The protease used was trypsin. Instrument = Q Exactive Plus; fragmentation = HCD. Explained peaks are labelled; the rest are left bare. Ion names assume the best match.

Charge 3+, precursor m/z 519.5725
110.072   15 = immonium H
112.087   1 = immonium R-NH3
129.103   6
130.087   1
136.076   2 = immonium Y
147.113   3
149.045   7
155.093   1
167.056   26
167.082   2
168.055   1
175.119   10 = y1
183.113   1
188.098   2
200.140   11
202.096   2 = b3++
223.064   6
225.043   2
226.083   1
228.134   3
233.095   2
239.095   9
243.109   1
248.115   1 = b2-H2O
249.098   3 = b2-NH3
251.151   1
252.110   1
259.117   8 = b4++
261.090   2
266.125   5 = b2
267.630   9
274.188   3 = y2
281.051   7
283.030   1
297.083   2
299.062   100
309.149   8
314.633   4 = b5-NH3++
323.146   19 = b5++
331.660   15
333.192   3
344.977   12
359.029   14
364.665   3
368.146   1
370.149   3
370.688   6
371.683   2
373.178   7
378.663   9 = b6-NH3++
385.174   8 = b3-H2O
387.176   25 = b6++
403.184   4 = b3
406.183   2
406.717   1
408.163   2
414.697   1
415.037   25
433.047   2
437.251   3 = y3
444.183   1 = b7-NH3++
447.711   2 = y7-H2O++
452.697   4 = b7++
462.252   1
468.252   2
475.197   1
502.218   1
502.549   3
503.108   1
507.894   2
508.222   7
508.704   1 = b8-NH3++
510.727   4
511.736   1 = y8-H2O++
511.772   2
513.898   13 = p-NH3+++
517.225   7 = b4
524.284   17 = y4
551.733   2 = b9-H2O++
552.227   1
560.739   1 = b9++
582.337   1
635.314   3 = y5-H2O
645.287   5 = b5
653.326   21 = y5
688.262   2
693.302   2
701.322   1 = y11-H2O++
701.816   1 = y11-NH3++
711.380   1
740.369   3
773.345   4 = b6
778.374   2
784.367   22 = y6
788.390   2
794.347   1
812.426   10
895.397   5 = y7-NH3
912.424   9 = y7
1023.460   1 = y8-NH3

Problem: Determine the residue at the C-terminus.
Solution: R (arginine).

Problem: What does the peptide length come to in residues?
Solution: 12 residues in total.

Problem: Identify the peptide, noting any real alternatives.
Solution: HQHNQQMESYVR
Est. probability: 99%
Other candidates: none